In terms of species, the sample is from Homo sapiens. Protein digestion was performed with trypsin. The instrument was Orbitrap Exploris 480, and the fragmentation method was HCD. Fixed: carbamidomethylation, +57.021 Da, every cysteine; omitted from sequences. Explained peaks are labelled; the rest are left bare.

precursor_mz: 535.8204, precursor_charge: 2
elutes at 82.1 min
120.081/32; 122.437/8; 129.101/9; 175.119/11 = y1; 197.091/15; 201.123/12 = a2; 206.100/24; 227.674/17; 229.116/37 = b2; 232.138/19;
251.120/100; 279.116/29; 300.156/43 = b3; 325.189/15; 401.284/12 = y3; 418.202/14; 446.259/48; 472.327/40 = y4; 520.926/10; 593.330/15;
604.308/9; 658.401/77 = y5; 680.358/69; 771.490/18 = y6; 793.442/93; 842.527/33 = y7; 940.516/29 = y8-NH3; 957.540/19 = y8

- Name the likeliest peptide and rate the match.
  1) LDALWALLR 99%
Looks chimeric with: MFLSFPTTK, 2+, precursor 536.28. Ions: b2 279.116, y4 446.259, y5 593.330, y6 680.358, y7 793.442